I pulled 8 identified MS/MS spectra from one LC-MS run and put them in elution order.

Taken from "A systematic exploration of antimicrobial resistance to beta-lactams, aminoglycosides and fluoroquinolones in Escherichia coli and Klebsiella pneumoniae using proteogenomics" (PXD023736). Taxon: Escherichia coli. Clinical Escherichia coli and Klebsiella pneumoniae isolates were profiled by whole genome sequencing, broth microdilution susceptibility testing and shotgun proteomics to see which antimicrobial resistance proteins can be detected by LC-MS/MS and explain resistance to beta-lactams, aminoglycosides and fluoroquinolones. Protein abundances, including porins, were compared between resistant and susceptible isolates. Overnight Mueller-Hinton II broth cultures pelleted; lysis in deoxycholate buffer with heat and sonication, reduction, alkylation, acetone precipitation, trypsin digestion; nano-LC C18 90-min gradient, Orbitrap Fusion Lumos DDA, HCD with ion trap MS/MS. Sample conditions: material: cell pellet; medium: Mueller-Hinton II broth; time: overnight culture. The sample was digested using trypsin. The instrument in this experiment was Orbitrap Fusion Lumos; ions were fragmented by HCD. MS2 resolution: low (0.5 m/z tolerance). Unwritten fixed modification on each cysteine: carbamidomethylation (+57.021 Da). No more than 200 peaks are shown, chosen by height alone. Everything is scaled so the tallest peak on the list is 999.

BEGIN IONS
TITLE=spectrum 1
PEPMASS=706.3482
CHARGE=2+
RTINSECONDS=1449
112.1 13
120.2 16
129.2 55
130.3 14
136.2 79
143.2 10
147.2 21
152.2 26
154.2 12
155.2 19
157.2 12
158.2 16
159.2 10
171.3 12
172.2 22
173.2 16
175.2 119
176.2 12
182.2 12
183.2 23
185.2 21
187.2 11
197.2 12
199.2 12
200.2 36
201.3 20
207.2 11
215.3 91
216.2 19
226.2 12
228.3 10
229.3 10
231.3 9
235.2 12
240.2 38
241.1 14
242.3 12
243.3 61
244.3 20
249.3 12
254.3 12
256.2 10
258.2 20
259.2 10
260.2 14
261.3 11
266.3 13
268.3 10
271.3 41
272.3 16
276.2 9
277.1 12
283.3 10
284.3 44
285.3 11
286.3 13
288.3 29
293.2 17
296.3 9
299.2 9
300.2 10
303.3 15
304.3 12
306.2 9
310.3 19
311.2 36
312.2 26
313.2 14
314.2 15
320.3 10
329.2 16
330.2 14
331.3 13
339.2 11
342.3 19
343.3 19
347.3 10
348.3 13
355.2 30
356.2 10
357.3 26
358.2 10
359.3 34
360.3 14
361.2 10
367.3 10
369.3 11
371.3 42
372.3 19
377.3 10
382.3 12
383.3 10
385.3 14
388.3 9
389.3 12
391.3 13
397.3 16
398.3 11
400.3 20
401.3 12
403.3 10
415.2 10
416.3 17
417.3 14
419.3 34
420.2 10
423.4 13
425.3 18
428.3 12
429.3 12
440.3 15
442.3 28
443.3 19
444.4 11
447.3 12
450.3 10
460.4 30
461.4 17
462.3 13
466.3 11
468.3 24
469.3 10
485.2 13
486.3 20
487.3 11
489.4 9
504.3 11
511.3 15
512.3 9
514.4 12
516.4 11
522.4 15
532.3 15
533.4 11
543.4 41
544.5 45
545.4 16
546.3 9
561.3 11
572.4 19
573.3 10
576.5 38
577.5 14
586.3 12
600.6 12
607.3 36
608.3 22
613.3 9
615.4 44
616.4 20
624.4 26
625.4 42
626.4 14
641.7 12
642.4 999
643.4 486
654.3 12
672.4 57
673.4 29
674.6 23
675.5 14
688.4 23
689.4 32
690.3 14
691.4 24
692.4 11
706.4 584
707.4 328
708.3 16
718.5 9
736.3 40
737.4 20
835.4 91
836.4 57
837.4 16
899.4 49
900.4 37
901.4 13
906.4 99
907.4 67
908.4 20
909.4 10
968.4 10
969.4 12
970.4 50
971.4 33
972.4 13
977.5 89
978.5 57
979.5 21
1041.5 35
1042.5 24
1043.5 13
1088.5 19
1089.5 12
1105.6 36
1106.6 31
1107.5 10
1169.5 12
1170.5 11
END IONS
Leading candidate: LEQAAYEM[Oxidation]TALR, almost certain, 99%
PTMs: oxidation on M8; Precursor mass error: +0.4 ppm; Species: Escherichia coli
Fragment matches:
  175.2 y1
  288.3 y2
  359.3 y3
  460.4 y4
  607.3 y5
  736.3 y6
  899.4 y7
  970.4 y8
  1041.5 y9
  243.3 b2
  371.3 b3
  271.3 y2-NH3
  215.3 a2
  136.2 imm(Y)
  737.4 y6 isotope
  971.4 y8 isotope
  1042.5 y9 isotope

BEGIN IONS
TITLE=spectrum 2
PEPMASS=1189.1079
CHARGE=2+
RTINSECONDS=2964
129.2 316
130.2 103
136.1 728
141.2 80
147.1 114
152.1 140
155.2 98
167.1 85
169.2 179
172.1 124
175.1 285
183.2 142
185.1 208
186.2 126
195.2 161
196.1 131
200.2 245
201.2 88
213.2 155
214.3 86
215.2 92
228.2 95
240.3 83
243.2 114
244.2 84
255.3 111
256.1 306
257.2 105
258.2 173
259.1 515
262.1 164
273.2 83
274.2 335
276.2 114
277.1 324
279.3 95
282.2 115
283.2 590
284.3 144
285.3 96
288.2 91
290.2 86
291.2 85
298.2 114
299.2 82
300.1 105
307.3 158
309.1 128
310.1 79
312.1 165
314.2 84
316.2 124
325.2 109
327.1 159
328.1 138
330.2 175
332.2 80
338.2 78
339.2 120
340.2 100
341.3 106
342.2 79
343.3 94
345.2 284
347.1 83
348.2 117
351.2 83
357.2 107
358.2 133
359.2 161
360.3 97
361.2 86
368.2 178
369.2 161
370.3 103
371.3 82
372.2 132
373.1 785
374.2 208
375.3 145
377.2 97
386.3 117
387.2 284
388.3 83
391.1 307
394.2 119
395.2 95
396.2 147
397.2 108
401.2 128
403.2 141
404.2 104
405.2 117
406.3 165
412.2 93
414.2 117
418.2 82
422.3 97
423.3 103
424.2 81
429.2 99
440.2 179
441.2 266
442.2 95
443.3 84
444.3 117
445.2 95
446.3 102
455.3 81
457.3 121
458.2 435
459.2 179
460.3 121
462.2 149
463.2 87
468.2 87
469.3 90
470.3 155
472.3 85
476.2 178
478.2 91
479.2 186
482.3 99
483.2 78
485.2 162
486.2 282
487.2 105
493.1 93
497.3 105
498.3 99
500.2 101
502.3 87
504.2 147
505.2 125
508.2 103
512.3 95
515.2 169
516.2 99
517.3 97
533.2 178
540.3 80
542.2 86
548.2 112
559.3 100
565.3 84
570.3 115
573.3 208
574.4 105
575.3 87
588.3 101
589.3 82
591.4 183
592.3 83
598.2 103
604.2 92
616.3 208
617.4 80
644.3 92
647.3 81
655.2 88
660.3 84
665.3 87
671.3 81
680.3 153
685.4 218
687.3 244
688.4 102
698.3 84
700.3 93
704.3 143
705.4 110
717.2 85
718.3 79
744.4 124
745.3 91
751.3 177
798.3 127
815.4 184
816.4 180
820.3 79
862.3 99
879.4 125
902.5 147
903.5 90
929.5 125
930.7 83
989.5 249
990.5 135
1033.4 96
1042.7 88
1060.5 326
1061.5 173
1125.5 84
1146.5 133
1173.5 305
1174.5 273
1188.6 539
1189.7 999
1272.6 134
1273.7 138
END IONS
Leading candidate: TTALLTDM[Oxidation]NQVLASSAGNAVEVR, highly likely, 95%
PTMs: oxidation on M8; Precursor mass error: +2.4 ppm; Species: Escherichia coli
Fragment matches:
  274.2 y2
  403.2 y3
  502.3 y4
  573.3 y5
  687.3 y6
  744.4 y7
  815.4 y8
  902.5 y9
  989.5 y10
  1060.5 y11
  1173.5 y12
  1272.6 y13
  387.2 b4
  500.2 b5
  386.3 y3-NH3
  185.1 b2-H2O
  482.3 b5-H2O
  359.2 a4
  175.1 y1 or a2
  256.1 b3-H2O or y2-H2O
  388.3 b4 isotope
  574.4 y5 isotope
  903.5 y9 isotope
  990.5 y10 isotope
  1061.5 y11 isotope
  1174.5 y12 isotope

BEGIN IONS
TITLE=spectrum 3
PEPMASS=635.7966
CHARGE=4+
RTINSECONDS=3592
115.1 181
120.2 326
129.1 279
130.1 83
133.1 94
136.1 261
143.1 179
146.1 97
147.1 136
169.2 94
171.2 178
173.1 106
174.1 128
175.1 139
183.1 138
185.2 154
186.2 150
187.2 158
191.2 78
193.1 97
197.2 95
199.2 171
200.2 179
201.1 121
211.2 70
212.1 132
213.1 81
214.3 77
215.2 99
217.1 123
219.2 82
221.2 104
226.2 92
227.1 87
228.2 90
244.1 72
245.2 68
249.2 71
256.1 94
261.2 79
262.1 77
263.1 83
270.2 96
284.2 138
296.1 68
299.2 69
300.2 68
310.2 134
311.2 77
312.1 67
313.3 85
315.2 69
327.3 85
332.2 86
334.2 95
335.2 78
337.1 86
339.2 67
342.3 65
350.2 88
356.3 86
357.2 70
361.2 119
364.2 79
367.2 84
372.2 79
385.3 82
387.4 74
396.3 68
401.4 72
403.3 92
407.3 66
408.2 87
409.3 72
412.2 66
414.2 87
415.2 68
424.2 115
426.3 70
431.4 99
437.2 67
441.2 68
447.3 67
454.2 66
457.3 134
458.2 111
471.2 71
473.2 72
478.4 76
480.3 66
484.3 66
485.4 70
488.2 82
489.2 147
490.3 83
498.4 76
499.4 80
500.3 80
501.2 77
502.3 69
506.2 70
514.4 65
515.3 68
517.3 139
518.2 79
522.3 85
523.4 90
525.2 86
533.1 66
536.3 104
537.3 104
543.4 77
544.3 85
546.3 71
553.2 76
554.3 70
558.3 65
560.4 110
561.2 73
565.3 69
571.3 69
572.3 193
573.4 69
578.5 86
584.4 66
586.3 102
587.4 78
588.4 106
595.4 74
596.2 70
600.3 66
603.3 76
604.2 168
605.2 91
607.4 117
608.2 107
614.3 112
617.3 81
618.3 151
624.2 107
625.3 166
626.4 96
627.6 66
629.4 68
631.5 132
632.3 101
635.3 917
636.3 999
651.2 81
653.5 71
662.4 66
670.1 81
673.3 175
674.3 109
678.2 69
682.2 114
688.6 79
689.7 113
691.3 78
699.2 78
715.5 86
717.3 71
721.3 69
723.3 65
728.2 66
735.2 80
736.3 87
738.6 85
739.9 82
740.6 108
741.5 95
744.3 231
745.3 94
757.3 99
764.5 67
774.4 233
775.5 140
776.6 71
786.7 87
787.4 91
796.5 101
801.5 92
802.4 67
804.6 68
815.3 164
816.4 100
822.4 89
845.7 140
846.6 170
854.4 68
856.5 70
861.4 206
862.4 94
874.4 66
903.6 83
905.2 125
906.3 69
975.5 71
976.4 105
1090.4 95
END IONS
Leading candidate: AAGYELGKDITLAM[Oxidation]DCAASEFYK, almost certain, 99%
PTMs: oxidation on M14; Precursor mass error: -1.5 ppm; Species: Escherichia coli
Fragment matches:
  147.1 y1
  310.2 y2
  457.3 y3
  586.3 y4
  673.3 y5
  744.3 y6
  815.3 y7
  975.5 y8
  1090.4 y9
  143.1 b2
  200.2 b3
  662.4 b7
  560.4 b11 2+
  129.1 y1-H2O
  115.1 a2
  631.5 prec-H2O 4+
  120.2 imm(F)
  136.1 imm(Y)
  745.3 y6 isotope
  816.4 y7 isotope

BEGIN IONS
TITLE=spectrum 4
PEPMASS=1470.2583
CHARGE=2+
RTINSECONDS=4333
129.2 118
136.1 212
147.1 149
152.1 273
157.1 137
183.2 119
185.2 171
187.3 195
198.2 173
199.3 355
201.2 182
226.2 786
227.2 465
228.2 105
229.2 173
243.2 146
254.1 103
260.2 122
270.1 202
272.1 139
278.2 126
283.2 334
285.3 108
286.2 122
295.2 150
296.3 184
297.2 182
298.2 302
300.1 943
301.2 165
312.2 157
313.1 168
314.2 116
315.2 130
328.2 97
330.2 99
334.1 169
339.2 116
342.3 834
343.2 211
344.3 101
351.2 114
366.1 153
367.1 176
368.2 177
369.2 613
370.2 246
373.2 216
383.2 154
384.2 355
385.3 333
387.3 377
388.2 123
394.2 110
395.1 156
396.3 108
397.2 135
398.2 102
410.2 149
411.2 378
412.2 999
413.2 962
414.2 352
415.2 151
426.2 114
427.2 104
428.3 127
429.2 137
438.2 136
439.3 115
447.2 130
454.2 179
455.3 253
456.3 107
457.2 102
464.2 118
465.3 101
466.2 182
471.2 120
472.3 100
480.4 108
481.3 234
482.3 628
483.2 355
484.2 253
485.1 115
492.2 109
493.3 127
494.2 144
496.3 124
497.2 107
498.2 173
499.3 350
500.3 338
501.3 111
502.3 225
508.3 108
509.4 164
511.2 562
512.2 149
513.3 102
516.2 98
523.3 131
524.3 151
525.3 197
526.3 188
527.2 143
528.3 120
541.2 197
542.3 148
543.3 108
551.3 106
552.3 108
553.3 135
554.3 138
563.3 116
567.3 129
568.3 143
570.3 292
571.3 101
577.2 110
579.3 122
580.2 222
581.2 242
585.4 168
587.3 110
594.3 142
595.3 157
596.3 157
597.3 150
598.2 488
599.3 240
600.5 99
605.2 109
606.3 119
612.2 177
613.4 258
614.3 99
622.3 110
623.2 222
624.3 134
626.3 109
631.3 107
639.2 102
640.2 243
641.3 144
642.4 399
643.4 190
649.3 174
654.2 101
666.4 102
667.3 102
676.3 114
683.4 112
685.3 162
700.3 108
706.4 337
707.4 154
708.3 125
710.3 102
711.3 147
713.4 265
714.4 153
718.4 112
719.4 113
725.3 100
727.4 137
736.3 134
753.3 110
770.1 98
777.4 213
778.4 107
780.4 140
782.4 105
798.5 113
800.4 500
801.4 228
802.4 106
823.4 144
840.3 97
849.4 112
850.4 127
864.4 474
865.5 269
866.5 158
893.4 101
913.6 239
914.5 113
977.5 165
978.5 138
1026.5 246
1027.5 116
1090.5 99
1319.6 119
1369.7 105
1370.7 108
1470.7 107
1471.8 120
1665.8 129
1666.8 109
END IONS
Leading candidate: IIDALSPQGEVSPQANNDLLSAGM[Oxidation]ELLK, almost certain, 99%
PTMs: oxidation on M24; Precursor mass error: +2.1 ppm; Species: Escherichia coli
Fragment matches:
  147.1 y1
  260.2 y2
  502.3 y4
  649.3 y5
  706.4 y6
  777.4 y7
  864.4 y8
  977.5 y9
  342.3 b3
  526.3 b5
  613.4 b6
  631.3 y5-H2O
  395.1 b4-H2O
  508.3 b5-H2O
  595.3 b6-H2O
  199.3 a2
  585.4 a6
  614.3 b6 isotope
  707.4 y6 isotope
  778.4 y7 isotope
  865.5 y8 isotope

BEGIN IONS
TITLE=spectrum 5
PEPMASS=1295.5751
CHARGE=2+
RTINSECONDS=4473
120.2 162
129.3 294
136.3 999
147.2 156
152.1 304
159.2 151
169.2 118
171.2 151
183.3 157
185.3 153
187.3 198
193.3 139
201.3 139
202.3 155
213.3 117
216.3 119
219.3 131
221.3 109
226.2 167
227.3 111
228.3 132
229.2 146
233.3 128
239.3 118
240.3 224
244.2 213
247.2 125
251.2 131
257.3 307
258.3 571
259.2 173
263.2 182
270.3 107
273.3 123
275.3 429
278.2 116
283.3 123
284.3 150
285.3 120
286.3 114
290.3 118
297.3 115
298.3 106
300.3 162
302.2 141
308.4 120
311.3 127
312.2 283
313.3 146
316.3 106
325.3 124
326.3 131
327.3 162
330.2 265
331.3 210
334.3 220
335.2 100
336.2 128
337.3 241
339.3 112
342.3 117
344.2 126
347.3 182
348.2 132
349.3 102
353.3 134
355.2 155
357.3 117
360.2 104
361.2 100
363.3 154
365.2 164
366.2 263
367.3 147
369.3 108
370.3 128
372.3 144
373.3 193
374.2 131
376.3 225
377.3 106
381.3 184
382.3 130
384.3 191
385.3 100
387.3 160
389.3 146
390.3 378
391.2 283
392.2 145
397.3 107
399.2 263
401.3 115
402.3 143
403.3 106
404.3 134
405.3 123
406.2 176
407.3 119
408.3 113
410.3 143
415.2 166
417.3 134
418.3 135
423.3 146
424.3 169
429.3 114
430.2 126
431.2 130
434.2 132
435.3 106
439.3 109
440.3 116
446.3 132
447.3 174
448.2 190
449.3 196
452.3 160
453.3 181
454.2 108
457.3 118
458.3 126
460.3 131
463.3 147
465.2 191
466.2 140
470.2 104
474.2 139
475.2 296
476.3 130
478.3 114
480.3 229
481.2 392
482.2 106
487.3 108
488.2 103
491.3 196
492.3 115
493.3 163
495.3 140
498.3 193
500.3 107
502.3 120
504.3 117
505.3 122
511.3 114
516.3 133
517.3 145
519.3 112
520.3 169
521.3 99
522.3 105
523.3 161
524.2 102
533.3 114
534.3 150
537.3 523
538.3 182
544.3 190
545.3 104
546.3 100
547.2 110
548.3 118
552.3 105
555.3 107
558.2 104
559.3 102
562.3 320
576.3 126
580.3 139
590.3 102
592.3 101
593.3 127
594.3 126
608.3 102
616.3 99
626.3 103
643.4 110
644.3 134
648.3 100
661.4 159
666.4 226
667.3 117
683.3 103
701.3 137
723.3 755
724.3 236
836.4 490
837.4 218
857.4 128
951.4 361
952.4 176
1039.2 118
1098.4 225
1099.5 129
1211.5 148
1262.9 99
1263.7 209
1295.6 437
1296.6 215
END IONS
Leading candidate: GASGGYSVGYDSYDLFDLGEFDQK, highly likely, 90%
PTMs: none; Precursor mass error: +6.7 ppm; Species: Escherichia coli
Fragment matches:
  147.2 y1
  275.3 y2
  390.3 y3
  537.3 y4
  666.4 y5
  723.3 y6
  836.4 y7
  951.4 y8
  1098.4 y9
  1211.5 y10
  216.3 b3
  273.3 b4
  330.2 b5
  493.3 b6
  580.3 b7
  257.3 y2-H2O
  312.2 b5-H2O
  475.2 b6-H2O
  562.3 b7-H2O
  661.4 b8-H2O
  552.3 a7
  120.2 imm(F)
  136.3 imm(Y)
  538.3 y4 isotope
  667.3 y5 isotope
  724.3 y6 isotope
  837.4 y7 isotope
  952.4 y8 isotope
  1099.5 y9 isotope

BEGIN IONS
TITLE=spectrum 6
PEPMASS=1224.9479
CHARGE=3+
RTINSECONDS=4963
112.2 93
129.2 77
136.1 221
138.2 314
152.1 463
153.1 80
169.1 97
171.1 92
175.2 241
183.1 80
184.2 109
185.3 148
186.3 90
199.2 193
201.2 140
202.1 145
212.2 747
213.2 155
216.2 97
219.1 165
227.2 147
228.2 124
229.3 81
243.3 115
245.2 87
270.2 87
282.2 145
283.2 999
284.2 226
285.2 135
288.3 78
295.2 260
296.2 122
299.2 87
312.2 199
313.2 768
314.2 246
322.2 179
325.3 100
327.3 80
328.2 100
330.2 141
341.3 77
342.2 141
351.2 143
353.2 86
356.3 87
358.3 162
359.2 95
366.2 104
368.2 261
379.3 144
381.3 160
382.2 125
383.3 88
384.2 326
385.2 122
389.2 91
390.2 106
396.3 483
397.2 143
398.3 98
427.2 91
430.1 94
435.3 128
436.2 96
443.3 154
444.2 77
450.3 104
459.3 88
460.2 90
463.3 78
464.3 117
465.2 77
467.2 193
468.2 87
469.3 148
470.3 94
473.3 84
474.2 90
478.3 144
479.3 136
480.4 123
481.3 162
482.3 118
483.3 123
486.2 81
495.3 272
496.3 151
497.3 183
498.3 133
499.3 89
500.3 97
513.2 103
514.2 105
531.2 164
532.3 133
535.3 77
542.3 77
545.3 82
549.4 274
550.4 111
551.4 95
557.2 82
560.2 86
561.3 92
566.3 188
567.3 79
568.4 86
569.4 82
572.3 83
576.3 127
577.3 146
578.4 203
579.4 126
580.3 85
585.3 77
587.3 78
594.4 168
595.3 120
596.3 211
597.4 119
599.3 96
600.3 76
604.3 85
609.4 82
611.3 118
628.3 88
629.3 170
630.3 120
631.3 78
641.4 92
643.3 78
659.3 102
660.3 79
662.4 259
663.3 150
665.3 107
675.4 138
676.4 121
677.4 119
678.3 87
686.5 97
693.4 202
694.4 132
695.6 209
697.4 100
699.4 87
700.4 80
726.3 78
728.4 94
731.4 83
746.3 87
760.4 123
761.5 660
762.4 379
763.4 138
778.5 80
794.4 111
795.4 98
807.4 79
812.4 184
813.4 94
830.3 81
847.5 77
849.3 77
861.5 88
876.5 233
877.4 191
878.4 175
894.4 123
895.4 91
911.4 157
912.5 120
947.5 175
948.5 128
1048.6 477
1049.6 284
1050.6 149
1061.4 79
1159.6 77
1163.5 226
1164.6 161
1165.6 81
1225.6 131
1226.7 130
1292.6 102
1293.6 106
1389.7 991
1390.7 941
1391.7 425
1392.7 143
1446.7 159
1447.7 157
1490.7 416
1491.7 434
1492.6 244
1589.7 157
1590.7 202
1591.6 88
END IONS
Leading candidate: AM[Oxidation]PNTPALVNAGM[Oxidation]TSVTPNALVTPEDTADVLNIFR, almost certain, 99%
PTMs: oxidation on M2 and oxidation on M13; Precursor mass error: +1.2 ppm; Species: Escherichia coli
Fragment matches:
  175.2 y1
  322.2 y2
  435.3 y3
  662.4 y5
  761.5 y6
  876.5 y7
  947.5 y8
  1048.6 y9
  1163.5 y10
  1292.6 y11
  1389.7 y12
  1490.7 y13
  1589.7 y14
  219.1 b2
  430.1 b4
  531.2 b5
  628.3 b6
  699.4 b7
  812.4 b8
  911.4 b9
  611.3 b6-NH3
  894.4 b9-NH3
  794.4 b8-H2O or b16 2+
  762.4 y6 isotope
  813.4 b8 isotope
  895.4 b9-NH3 isotope
  948.5 y8 isotope
  1049.6 y9 isotope
  1164.6 y10 isotope
  1390.7 y12 isotope
  1491.7 y13 isotope

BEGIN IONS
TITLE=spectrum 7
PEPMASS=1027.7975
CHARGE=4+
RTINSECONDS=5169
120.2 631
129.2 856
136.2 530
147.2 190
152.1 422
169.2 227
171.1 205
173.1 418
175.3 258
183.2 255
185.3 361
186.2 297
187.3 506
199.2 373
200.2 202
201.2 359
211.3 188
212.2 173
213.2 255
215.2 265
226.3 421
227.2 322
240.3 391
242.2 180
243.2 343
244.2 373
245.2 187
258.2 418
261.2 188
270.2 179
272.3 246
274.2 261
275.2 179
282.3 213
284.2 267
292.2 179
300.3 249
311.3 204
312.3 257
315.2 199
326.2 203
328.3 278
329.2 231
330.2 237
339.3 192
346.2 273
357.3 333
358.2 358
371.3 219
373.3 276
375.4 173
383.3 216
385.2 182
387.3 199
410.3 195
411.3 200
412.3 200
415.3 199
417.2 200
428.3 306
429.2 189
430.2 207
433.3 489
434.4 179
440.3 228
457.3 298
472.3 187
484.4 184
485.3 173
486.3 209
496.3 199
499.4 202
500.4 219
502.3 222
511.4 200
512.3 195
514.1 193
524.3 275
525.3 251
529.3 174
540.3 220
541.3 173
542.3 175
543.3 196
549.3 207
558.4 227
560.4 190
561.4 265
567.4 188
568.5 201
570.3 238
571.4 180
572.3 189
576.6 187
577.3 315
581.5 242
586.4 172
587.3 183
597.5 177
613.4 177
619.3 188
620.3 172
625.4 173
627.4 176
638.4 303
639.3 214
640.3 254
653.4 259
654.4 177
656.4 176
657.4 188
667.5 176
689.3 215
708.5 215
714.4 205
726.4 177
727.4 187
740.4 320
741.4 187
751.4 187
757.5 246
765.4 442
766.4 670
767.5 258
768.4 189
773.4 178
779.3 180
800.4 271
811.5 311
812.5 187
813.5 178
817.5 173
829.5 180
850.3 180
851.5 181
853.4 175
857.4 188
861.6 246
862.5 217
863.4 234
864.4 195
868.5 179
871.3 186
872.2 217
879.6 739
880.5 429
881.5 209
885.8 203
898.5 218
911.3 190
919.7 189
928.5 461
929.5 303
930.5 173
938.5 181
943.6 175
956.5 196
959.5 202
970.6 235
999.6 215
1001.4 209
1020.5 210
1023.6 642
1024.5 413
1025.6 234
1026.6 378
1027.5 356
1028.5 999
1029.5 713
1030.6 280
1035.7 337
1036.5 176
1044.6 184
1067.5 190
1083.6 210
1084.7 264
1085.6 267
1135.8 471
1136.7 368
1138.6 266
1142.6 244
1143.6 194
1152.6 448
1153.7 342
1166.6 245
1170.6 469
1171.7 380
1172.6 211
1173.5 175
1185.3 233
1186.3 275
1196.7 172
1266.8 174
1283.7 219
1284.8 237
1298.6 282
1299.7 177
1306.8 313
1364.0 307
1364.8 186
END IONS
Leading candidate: KPLANELLFGSLVDGGQVTVALDKEKNELTYGFQSAQK, almost certain, 99%
PTMs: none; Precursor mass error: +2.0 ppm; Species: Escherichia coli
Fragment matches:
  275.2 y2
  346.2 y3
  433.3 y4
  561.4 y5
  765.4 y7
  928.5 y8
  1142.6 y10
  1135.8 y20 2+
  1185.3 y21 2+
  1364.0 y25 2+
  226.3 b2
  339.3 b3
  410.3 b4
  524.3 b5
  653.4 b6
  766.4 b7
  879.6 b8
  1083.6 b10
  1170.6 b11
  1283.7 b12
  970.6 b19 2+
  415.3 y4-H2O
  543.3 y5-H2O
  861.6 b8-H2O
  1152.6 b11-H2O or y32 3+
  1023.6 prec-H2O 4+
  120.2 imm(F)
  136.2 imm(Y)
  434.4 y4 isotope
  767.5 b7 isotope
  880.5 b8 isotope
  929.5 y8 isotope
  1143.6 y10 isotope
  1171.7 b11 isotope

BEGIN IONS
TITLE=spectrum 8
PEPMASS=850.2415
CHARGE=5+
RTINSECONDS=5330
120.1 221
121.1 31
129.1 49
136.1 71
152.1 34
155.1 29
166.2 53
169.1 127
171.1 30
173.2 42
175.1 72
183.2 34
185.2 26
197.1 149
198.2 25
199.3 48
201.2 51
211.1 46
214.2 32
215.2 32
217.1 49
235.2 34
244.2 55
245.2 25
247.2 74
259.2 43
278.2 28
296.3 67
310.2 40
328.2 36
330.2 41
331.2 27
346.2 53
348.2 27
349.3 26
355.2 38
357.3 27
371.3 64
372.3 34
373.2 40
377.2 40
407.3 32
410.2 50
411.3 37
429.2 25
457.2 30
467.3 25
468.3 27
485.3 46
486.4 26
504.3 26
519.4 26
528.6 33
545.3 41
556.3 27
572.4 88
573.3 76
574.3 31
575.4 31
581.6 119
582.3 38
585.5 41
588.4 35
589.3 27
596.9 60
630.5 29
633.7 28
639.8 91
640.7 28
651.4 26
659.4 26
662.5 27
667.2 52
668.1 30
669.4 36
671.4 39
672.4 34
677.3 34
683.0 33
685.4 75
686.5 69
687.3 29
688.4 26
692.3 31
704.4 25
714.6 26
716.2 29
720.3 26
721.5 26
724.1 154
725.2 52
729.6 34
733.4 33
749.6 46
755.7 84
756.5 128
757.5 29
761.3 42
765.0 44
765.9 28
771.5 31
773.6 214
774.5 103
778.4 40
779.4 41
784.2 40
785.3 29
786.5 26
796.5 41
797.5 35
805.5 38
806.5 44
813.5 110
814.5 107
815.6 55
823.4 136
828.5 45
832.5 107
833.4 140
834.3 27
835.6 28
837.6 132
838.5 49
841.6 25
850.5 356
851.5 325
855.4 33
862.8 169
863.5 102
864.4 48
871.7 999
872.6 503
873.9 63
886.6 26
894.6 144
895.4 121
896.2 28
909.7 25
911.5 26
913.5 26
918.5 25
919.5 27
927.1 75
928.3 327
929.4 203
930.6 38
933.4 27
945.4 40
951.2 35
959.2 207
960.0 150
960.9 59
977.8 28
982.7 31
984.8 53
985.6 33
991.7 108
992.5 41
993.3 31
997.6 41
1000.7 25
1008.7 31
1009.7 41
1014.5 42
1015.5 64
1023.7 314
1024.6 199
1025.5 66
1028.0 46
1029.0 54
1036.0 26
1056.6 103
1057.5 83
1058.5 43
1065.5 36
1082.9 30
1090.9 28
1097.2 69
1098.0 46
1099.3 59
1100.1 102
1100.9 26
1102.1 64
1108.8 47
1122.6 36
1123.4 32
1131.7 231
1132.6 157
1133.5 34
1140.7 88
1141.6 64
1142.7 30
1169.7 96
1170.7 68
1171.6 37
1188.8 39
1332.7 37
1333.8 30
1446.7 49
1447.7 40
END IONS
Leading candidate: VM[Oxidation]VTSHLGRPTEGEYNEEFSLLPVVNYLKDKLSNPVR, almost certain, 99%
PTMs: oxidation on M2; Precursor mass error: -0.5 ppm; Species: Escherichia coli
Fragment matches:
  175.1 y1
  371.3 y3
  485.3 y4
  572.4 y5
  685.4 y6
  813.5 y7
  928.3 y8
  1056.6 y9
  1169.7 y10
  1332.7 y11
  724.1 y12 2+
  773.6 y13 2+
  871.7 y15 2+
  247.2 b2
  346.2 b3
  671.4 b6
  997.6 b9
  755.7 b14 2+
  837.6 b15 2+
  894.6 b16 2+
  959.2 b17 2+
  1023.7 b18 2+
  1140.7 b20 2+
  1131.7 b20-H2O 2+
  823.4 b8-H2O or y14 2+
  120.1 imm(F)
  136.1 imm(Y)
  929.4 y8 isotope
  1057.5 y9 isotope
  1170.7 y10 isotope
  1333.8 y11 isotope